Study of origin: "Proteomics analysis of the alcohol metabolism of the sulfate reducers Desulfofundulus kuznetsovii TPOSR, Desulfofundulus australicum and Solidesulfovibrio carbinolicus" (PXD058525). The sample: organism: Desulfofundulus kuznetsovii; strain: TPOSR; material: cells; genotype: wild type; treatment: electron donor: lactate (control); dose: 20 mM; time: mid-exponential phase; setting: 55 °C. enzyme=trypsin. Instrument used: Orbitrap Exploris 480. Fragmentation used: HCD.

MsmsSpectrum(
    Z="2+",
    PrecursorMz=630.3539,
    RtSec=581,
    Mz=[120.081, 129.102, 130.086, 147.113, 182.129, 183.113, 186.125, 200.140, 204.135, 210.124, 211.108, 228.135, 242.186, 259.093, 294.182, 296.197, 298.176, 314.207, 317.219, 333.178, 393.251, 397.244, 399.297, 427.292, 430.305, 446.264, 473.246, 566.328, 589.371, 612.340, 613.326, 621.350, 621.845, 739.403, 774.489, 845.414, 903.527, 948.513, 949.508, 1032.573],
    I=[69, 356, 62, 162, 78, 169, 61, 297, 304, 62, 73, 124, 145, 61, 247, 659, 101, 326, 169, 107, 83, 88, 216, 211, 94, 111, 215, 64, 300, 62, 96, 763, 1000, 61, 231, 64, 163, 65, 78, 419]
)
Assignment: QVEEGKPVVFK
Chance of being right: 99%
Alternatives: none
Error: +0.9 ppm; Intensity explained: 67%; Measured neutral mass: 1258.693 Da; Cleavage: one end was not made by the enzyme; Order not fixed by the main ion series: G5-K6, P7-V8
Peak labels: 120.081: imm. F; 129.102: y1-H2O; 130.086: y1-NH3; 147.113: y1; 186.125: internal GK; 200.140: a2; 210.124: b2-H2O; 211.108: b2-NH3; 228.135: b2; 259.093: internal EE; 294.182: y2; 296.197: internal PVV; 393.251: y3; 566.328: y10(2+); 589.371: y5; 621.350: precursor-H2O(2+); 621.845: precursor-NH3(2+); 774.489: y7; 903.527: y8; 948.513: b9-H2O; 949.508: b9-NH3; 1032.573: y9